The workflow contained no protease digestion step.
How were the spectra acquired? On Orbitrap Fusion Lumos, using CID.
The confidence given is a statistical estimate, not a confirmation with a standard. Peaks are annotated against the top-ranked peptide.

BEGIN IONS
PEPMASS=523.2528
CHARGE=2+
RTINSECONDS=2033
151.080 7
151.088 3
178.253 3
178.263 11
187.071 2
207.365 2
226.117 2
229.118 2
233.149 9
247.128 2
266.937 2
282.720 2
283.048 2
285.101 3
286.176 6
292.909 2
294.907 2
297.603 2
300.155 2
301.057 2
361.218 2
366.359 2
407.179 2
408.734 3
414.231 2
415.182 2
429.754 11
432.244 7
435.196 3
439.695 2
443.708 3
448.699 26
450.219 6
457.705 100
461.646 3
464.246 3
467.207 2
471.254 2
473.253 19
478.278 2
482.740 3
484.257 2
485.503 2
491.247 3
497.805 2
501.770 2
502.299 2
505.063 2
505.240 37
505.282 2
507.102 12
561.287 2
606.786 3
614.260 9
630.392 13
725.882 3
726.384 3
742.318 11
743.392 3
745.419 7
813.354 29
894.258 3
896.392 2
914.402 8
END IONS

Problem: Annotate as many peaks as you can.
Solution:
m/z 233.149: y2
m/z 432.244: y4
m/z 561.287: y5
m/z 285.101: b2
m/z 614.260: b5
m/z 742.318: b6
m/z 813.354: b7
m/z 407.179: b7²⁺
m/z 914.402: b8
m/z 457.705: b8²⁺
m/z 286.176: y3-H2O
m/z 414.231: y4-H2O
m/z 743.392: y7-H2O
m/z 467.207: b4-H2O
m/z 896.392: b8-H2O
m/z 448.699: b8-H2O²⁺
m/z 229.118: internal VE

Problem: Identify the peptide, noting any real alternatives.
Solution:
#1 M(ox)HTVEQATL (near certain, 99%)
Looks chimeric with: GEIDKRVEV (2+), giving b2 187.071, y2 247.128, b3 300.155, b4 415.182, y4 502.299, y5 630.392, y6 745.419